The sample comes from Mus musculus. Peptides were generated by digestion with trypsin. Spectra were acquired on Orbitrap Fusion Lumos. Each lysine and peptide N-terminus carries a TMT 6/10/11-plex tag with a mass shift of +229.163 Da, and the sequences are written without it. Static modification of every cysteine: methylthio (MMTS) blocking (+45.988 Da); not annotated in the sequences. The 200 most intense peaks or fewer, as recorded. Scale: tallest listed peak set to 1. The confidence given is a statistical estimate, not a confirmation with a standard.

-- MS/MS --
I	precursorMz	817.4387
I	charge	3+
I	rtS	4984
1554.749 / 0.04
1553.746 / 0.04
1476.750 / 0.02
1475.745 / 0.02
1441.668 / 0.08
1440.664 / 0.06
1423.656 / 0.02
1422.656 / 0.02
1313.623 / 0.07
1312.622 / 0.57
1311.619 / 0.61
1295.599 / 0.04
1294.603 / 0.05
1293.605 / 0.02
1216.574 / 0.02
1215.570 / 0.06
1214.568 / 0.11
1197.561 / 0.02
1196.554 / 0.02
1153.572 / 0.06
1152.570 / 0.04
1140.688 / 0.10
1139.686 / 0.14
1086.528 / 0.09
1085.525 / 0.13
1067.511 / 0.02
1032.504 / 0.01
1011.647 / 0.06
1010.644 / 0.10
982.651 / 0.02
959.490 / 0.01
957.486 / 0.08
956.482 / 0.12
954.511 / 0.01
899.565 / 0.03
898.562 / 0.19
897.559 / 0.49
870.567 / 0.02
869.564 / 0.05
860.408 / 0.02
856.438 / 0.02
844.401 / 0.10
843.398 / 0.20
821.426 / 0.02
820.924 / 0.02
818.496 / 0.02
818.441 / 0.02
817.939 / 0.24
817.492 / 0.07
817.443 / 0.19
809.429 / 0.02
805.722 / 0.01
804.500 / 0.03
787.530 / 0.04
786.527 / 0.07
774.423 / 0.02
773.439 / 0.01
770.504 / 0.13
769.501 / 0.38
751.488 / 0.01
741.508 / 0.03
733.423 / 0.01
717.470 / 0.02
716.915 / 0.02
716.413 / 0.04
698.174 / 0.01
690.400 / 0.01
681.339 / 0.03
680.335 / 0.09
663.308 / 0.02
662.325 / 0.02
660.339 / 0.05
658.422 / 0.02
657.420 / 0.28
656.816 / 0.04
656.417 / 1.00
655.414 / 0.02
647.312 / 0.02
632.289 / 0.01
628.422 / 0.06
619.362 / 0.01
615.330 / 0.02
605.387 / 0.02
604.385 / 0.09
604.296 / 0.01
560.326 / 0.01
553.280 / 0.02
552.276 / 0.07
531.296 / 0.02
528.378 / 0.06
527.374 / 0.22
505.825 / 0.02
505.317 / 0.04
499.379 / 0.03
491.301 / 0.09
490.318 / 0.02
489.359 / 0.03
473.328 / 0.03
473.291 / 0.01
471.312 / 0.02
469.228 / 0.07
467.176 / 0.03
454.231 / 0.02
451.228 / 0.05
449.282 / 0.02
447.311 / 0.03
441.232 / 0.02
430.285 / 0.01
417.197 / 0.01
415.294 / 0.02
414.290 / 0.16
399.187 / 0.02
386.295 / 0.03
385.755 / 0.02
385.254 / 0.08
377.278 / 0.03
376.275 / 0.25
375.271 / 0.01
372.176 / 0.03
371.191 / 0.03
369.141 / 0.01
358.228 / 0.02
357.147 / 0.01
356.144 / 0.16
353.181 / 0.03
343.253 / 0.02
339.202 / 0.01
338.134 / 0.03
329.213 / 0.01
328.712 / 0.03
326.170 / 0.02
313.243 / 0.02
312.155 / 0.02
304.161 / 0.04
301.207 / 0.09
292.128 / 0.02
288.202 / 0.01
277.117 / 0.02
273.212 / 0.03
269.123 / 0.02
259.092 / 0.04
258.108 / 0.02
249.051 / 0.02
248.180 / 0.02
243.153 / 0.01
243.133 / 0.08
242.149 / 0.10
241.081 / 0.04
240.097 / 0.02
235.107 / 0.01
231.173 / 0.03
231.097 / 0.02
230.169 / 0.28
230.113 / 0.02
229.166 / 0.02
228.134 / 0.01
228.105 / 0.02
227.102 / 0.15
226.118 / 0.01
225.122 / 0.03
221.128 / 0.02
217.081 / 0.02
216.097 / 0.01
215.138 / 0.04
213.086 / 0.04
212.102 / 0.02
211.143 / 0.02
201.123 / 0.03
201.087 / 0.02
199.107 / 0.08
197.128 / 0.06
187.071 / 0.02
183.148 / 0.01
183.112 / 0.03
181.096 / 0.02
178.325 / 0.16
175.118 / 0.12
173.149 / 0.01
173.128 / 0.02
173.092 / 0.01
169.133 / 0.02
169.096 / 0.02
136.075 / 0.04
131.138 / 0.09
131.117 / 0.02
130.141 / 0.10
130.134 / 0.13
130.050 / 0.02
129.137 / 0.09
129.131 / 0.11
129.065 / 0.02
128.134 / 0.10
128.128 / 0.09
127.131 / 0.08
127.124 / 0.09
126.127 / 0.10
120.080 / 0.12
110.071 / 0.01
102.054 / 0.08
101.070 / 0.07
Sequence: ALLELQLEPEELYQTFQ[Deamidated]R 50%; else ALLELQLEPEEIYQTFQ[Deamidated]R 50%
I/L variants: identical fragment masses.
Measured neutral mass: 2449.294 Da
Annotated peaks, taking the likeliest candidate: Q immonium (101.070), E immonium (102.054), F immonium (120.080), reporter (126.127), reporter (127.124), reporter (127.131), reporter (128.128), reporter (128.134), reporter (129.131), reporter (129.137), reporter (130.134), reporter (130.141), reporter (131.138), Y immonium (136.075), y1 (175.118), int. EP-CO (199.107), int. QT-H2O (212.102), int. LE-CO (215.138), int. LE-H2O (225.122), y3++ (226.118), int. EP (227.102), int. EP isotope (228.105), int. QT (230.113), cleaved tag (230.169), int. EE-CO (231.097), cleaved tag isotope (231.173), int. EE-H2O (241.081), int. LQ (242.149), int. LE (243.133), int. LQ isotope (243.153), int. EE (259.092), a1 (273.212), int. FQ[Deamidated] (277.117), int. YQ (292.128), b1 (301.207), y2 (304.161), int. EPE-H2O (338.134), int. ELQ-H2O (353.181), int. EPE (356.144), int. EPE isotope (357.147), int. ELQ (371.191), int. EEL (372.176), a2 (386.295), b2 (414.290), b2 isotope (415.294), y3 (451.228), int. LEPE (469.228), a3 (499.379), b3 (527.374), b3 isotope (528.378), y4 (552.276), y4 isotope (553.280), a4 (628.422), int. PEELY (632.289), y10-H2O++ (647.312), b4 (656.417), b4 isotope (657.420), b4 2nd isotope (658.422), y5-H2O (662.325), y5-NH3 (663.308), y5 (680.335), y5 isotope (681.339), a5 (741.508), b5-H2O (751.488), b5 (769.501), b5 isotope (770.504), precursor+++ (817.443), y6 (843.398), y6 isotope (844.401), a6 (869.564), a6 isotope (870.567), b6 (897.559), b6 isotope (898.562), b6 2nd isotope (899.565), y7 (956.482), y7 isotope (957.486), a7 (982.651), b7 (1010.644), b7 isotope (1011.647), y8-H2O (1067.511), y8 (1085.525), y8 isotope (1086.528), b8 (1139.686), b8 isotope (1140.688), y9-H2O (1196.554), y9-H2O isotope (1197.561), y9 (1214.568), y9 isotope (1215.570), y9 2nd isotope (1216.574), y10-H2O (1293.605), y10-NH3 (1294.603), y10-NH3 isotope (1295.599), y10 (1311.619), y10 isotope (1312.622), y10 2nd isotope (1313.623), y11-H2O (1422.656), y11-H2O isotope (1423.656), y11 (1440.664), y11 isotope (1441.668), y12 (1553.746), y12 isotope (1554.749)